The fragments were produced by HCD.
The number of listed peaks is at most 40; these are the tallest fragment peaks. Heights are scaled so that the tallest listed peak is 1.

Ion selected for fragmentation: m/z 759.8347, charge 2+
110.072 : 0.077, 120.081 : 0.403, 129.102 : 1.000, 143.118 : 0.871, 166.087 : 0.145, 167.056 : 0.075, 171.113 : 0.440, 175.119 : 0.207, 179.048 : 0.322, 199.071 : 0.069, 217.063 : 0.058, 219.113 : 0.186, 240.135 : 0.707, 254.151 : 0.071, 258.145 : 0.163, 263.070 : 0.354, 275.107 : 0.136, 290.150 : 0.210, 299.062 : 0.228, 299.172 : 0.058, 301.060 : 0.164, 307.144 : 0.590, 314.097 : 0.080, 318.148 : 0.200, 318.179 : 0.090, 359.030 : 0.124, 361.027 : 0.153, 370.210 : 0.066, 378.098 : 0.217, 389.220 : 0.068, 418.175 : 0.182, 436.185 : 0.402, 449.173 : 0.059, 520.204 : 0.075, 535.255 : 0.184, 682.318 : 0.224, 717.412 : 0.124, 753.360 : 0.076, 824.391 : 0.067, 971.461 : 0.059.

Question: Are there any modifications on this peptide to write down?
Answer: Yes, the peptide has oxidation on M3 and carbamidomethylation on C13.

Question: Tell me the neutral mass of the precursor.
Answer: 1517.655 Da, which is the difference m/z − 1.00728 multiplied by 2.

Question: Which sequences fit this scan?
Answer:
1. AVM(+15.99)DDFAAFVEKC(+57.02), 99%

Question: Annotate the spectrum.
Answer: 143.118 -> a2 | 240.135 -> int EK-H2O | 307.144 -> y2 | 171.113 -> b2 | 120.081 -> imm(F) | 436.185 -> y3 | 263.070 -> int M(+15.99)D | 179.048 -> y1 | 682.318 -> y5 | 378.098 -> int M(+15.99)DD | 290.150 -> a3 | 318.148 -> b3 | 219.113 -> int FA | 535.255 -> y4 | 418.175 -> y3-H2O | 258.145 -> int EK | 318.179 -> int AFV | 753.360 -> y6 | 254.151 -> b3-CH4SO | 389.220 -> int AAFV | 824.391 -> y7 | 971.461 -> y8

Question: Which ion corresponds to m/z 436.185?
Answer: The peak at m/z 436.185 is assigned to y3, which represents the last 3 residues (EKC), charge 1+.